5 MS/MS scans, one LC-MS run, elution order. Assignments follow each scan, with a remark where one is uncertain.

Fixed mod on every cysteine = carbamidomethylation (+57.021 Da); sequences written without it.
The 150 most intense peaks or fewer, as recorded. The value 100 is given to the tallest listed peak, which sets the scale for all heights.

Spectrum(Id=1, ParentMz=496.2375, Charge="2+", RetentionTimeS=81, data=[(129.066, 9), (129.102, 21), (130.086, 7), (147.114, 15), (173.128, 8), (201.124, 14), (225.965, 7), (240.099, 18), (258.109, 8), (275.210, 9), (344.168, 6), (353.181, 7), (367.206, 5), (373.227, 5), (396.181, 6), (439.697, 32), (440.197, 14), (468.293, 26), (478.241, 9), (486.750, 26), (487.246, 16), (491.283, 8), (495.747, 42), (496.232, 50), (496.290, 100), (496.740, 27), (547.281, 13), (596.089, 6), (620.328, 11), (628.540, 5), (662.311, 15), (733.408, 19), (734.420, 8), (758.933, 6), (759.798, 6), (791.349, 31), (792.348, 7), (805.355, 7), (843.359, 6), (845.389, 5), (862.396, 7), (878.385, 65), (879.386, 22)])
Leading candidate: ISEDERDK
Probability correct: 95%
Explained intensity: 37%; Protein's organism: Scophthalmus maximus; Measured neutral mass: 990.460 Da
Fragment annotation: y1-H2O 129.102, y1-NH3 130.086, y1 147.114, a2 173.128, b2 201.124, y6²⁺ 396.181, y7²⁺ 439.697, y7²⁺ M+1 440.197, y4 547.281, y5 662.311, y6 791.349, y6 M+1 792.348, y7 878.385, y7 M+1 879.386

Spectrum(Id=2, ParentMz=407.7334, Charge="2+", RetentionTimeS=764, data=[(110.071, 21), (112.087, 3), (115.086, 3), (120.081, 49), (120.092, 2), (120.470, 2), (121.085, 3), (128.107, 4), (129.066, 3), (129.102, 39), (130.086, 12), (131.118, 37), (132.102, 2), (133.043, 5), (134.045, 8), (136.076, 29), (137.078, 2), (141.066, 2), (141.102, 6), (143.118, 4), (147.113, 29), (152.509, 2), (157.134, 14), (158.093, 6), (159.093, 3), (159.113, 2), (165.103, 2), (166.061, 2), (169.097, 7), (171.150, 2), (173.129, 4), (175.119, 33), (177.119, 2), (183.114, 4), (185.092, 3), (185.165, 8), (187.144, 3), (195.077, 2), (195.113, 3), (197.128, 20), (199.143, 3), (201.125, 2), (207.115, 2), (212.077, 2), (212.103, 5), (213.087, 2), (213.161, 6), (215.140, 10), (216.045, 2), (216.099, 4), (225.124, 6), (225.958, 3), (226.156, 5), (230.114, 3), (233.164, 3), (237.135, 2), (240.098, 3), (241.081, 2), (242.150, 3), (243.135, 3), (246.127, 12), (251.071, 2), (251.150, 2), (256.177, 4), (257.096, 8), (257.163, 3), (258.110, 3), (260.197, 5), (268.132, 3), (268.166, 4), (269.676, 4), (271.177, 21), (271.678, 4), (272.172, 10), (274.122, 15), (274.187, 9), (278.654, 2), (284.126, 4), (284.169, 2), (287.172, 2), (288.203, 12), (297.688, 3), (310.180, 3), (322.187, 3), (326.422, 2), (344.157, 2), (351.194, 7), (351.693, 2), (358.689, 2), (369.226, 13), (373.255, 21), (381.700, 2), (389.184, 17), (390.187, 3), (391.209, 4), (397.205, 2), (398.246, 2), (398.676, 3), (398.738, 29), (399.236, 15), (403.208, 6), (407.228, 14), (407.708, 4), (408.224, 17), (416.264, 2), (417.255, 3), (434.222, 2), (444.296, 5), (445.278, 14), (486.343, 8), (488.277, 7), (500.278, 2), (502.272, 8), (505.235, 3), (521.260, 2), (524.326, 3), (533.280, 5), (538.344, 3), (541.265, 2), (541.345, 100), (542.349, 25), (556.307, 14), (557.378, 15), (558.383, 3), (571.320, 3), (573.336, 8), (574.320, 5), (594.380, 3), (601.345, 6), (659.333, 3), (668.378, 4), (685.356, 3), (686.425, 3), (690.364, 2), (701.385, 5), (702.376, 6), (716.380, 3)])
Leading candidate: LCPAVVR
Probability correct: 95%
Explained intensity: 27%; Measured neutral mass: 813.452 Da
Fragment annotation: imm. R-NH3 112.087, imm. C(cam) 133.043, y1-NH3 158.093, y1 175.119, a2 246.127, y2-H2O 256.177, y2-NH3 257.163, int. PAV 268.166, y5²⁺ 271.177, y5²⁺ M+1 271.678, b2 274.122, y2 274.187, y6²⁺ 351.194, y6²⁺ M+1 351.693, y3 373.255, y4 444.296, y5-NH3 524.326, y5 541.345, y5 M+1 542.349, y6 701.385

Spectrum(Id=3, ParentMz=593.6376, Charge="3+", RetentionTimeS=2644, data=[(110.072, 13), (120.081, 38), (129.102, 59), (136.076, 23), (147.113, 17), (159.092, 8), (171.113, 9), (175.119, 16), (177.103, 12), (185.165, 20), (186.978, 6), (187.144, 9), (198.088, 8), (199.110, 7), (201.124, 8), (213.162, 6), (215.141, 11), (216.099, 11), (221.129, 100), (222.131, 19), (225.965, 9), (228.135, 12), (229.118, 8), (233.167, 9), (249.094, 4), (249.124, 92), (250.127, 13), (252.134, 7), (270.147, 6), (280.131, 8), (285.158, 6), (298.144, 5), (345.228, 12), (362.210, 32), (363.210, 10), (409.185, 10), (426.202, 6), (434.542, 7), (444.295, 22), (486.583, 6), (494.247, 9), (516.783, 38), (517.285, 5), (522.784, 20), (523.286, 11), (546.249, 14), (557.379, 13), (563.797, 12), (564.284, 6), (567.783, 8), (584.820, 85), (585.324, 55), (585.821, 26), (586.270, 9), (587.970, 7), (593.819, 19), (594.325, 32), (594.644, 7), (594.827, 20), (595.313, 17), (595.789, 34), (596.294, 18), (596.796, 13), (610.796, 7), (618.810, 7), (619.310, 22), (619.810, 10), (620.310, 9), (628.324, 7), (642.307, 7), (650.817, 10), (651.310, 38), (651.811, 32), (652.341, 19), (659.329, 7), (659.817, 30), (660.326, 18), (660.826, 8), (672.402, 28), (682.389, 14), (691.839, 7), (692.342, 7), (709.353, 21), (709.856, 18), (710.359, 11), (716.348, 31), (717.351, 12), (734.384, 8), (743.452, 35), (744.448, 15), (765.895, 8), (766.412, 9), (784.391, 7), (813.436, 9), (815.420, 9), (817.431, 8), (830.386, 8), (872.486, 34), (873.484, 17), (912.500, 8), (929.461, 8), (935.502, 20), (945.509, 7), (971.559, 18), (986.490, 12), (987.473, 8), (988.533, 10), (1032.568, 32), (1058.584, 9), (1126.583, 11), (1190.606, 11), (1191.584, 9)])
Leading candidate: no peptide assigned
Measured neutral mass: 1777.891 Da
A peptide near this m/z would explain some peaks: QSVEADIVGLR, charge 2, m/z 593.82; its peaks: y1 175.119, b2 216.099, y4 444.295, y5 557.379, y6 672.402, y8 872.486, y10 1058.584

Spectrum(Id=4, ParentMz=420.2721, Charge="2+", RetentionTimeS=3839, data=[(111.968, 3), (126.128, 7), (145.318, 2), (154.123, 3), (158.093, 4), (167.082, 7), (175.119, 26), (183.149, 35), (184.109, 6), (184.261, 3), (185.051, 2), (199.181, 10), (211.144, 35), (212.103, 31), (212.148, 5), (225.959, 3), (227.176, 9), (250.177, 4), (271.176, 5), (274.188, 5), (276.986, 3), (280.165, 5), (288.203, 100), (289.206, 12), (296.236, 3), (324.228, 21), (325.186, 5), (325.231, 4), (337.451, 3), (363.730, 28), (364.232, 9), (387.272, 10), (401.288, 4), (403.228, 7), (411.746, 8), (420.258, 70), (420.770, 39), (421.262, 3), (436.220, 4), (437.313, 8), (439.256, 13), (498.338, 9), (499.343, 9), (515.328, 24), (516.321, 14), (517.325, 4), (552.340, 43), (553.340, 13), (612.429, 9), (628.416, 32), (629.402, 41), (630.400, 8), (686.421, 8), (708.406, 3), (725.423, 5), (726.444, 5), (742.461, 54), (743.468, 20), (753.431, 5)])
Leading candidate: IPLIDLR
Probability correct: 85%
Explained intensity: 50%; Measured neutral mass: 838.530 Da
Fragment annotation: y1-NH3 158.093, y1 175.119, a2 183.149, int. LI-CO 199.181, b2 211.144, b2 M+1 212.148, int. LI 227.176, y2-NH3 271.176, y2 288.203, y2 M+1 289.206, a3 296.236, b3 324.228, b3 M+1 325.231, y6²⁺ 363.730, y6²⁺ M+1 364.232, y3 403.228, b4 437.313, int. PLID 439.256, b5 552.340, b5 M+1 553.340, y5 629.402, y5 M+1 630.400

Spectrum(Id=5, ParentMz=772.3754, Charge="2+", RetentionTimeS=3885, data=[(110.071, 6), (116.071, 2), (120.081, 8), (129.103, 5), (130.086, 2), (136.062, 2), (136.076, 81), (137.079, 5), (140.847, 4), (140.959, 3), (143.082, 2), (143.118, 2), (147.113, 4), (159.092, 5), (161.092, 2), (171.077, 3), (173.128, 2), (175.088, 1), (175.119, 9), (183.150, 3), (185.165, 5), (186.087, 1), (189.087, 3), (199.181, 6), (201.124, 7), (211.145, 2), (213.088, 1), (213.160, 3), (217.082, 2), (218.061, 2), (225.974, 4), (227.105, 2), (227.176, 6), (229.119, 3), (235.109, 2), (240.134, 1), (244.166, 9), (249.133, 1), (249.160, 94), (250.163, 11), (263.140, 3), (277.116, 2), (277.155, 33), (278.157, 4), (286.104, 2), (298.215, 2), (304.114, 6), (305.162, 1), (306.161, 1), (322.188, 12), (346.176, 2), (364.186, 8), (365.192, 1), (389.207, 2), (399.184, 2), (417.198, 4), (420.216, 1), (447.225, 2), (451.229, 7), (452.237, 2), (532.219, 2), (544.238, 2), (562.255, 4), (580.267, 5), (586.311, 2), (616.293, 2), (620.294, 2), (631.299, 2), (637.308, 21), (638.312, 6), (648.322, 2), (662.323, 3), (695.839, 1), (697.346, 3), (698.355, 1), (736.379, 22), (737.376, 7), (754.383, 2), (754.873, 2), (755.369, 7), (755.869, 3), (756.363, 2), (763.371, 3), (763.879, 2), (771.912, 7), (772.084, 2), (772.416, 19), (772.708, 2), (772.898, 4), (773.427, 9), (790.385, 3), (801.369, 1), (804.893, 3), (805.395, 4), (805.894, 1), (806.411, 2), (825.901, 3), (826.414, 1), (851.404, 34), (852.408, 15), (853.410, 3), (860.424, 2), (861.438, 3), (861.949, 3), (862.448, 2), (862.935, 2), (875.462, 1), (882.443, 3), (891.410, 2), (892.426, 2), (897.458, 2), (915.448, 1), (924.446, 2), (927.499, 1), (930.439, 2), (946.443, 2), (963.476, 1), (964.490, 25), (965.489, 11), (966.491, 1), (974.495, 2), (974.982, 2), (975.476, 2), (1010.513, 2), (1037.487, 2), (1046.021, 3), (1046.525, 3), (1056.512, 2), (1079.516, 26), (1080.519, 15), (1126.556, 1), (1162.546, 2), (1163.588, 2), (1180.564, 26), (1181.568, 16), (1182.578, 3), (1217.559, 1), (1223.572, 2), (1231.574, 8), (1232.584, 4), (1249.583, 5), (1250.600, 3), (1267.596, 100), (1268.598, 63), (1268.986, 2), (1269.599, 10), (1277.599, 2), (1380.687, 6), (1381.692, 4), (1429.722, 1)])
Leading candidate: unknown
Measured neutral mass: 1542.736 Da

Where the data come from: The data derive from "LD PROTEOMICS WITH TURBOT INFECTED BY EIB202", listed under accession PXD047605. The sample was prepared from Scophthalmus maximus. Turbot were injected intraperitoneally with PBS, live Edwardsiella piscicida EIB202, or inactivated EIB202 to test how immune stimulation changes the liver lipid droplet proteome. Liver lipid droplets were isolated 48 hours after injection and analysed by label-free quantitative proteomics. Recorded for this sample: material: liver lipid droplets; time: 48 hours post-injection; treatment: PBS injection (control). Protein cleavage by trypsin. Fragmentation was carried out by HCD, with Q Exactive HF as the instrument.